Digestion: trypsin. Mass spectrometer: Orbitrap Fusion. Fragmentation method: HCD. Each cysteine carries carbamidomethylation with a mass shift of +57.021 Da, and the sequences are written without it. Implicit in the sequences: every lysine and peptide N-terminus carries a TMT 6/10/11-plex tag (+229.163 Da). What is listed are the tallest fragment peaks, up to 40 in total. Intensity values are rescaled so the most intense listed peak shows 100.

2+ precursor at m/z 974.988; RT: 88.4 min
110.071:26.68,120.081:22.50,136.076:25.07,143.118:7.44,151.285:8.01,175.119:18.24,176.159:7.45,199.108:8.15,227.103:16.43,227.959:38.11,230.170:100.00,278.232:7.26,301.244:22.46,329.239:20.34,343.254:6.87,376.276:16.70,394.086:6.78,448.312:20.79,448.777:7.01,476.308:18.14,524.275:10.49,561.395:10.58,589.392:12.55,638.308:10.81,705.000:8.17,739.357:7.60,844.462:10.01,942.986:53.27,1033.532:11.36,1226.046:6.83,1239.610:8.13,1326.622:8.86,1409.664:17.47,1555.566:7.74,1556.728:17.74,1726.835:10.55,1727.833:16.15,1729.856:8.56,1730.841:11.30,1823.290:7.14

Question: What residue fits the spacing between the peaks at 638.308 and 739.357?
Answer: With a residue mass of 101.048, threonine (T) matches the gap of 101.049.

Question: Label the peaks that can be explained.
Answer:
y1 +R 175.119
y5 638.308
y6 +T 739.357
y11 1326.622
b1 +V 329.239
b2 +F 476.308
y12-CH4SO 1409.664
y13-CH4SO 1556.728
b7-CH4SO 1033.532
a1 301.244
a2 448.312
prec-CH4SO^2 942.986
immonium F 120.081
whole tag 230.170

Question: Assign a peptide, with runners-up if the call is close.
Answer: VFM[+15.9949]SCNLITGMFQR
Conf.: high, 99%

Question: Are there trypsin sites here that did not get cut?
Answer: Zero.

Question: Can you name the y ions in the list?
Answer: y1, y5, y6 and y11.

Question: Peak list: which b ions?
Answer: b1 and b2.

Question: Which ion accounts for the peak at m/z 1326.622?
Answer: m/z: 1326.622 | Ion: y11 | Description: the last 11 residues (SCNLITGMFQR), charge 1+